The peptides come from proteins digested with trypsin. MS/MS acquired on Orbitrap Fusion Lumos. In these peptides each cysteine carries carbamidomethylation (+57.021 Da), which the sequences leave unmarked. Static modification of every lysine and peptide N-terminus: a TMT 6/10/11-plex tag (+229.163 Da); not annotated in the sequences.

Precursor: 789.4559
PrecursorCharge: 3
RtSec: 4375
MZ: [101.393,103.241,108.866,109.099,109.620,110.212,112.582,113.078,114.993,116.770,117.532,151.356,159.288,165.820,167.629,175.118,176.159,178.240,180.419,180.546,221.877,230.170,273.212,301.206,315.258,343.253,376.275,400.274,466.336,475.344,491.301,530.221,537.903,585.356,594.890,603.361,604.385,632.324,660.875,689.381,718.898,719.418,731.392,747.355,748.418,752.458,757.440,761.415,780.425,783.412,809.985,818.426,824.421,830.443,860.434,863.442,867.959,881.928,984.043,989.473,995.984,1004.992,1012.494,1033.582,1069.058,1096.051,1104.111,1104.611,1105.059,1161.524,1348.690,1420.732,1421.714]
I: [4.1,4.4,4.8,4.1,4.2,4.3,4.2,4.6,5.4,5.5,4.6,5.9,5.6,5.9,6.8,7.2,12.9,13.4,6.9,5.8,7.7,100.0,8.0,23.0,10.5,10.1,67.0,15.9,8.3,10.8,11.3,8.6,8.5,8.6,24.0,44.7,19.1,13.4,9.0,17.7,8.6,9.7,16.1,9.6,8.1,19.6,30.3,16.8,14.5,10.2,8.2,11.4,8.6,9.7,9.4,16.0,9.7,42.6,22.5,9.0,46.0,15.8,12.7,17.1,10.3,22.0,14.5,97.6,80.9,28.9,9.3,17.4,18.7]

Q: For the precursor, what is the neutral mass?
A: The m/z less the proton mass (1.00728), all multiplied by 3, is 2365.346 Da.

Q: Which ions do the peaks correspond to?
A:
230.170  whole tag
273.212  a1
301.206  b1
376.275  y1
400.274  b2
466.336  y4^2
475.344  y2
585.356  b4
594.890  y7^2
731.392  b5-NH3
748.418  b5
752.458  y10^2
863.442  b6
984.043  y14^2
1033.582  y15^2

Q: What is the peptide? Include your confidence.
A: AVANYDSVEAGEKVVK - 99%
Likely co-fragmented peptide: LCEVEEGDKEDIDK, 3+, precursor 789.42. Ions: y2 491.301, y3 604.385, b3 632.324, y4 719.418, b5 860.434, b8 1161.524